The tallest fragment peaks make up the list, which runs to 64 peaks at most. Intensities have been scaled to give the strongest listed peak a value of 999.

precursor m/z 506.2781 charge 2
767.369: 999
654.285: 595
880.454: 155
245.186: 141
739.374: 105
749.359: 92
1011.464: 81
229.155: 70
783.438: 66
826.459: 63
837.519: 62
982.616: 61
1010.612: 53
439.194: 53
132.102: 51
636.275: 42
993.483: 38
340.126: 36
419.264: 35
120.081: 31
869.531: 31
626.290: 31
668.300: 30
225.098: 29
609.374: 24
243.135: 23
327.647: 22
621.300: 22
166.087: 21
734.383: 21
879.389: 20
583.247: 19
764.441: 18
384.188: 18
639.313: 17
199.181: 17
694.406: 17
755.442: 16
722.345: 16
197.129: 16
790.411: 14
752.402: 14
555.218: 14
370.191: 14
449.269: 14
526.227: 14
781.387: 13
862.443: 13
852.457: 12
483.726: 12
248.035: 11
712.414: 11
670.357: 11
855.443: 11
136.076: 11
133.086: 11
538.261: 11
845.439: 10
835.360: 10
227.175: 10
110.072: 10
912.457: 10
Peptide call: SHDVSGALLL, probability 0.99
PTMs: none
Elemental formula: C44H74N12O15
Monoisotopic mass: 1010.5397 Da
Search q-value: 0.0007
Species: Homo sapiens
Precursor neutral mass: 1010.542 Da
Order not fixed by the main ion series: S1-H2
Peak identities:
767.369: 999 [b8+]
654.285: 595 [b7+]
880.454: 155 [b9+]
245.186: 141 [y2+]
739.374: 105 [a8+]
749.359: 92 [b8-H2O+]
1011.464: 81 [?]
229.155: 70 [?]
783.438: 66 [?]
826.459: 63 [?]
837.519: 62 [?]
982.616: 61 [?]
1010.612: 53 [?]
439.194: 53 [b4+]
132.102: 51 [y1+]
636.275: 42 [b7-H2O+]
993.483: 38 [?]
340.126: 36 [b3+]
419.264: 35 [?]
120.081: 31 [?]
869.531: 31 [?]
626.290: 31 [a7+]
668.300: 30 [?]
225.098: 29 [b2+]
609.374: 24 [?]
243.135: 23 [?]
327.647: 22 [b7++]
621.300: 22 [?]
166.087: 21 [?]
734.383: 21 [?]
879.389: 20 [?]
583.247: 19 [b6+]
764.441: 18 [?]
384.188: 18 [b8++]
639.313: 17 [?]
199.181: 17 [?]
694.406: 17 [?]
755.442: 16 [?]
722.345: 16 [?]
197.129: 16 [?]
790.411: 14 [?]
752.402: 14 [?]
555.218: 14 [?]
370.191: 14 [?]
449.269: 14 [?]
526.227: 14 [b5+]
781.387: 13 [?]
862.443: 13 [b9-H2O+]
852.457: 12 [a9+]
483.726: 12 [?]
248.035: 11 [?]
712.414: 11 [?]
670.357: 11 [?]
855.443: 11 [?]
136.076: 11 [?]
133.086: 11 [?]
538.261: 11 [?]
845.439: 10 [?]
835.360: 10 [?]
227.175: 10 [y2-H2O+]
110.072: 10 [imm(H)]
912.457: 10 [?]

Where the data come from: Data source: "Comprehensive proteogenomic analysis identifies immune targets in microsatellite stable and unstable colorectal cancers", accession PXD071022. The sample was prepared from Homo sapiens. Sample details: material: primary tumor tissue (colon); clinical group: colorectal adenocarcinoma; extract: HLA class I peptides (W6/32 immunoprecipitation). No protease digestion was performed before the peptides were measured. Spectra from Orbitrap Ascend.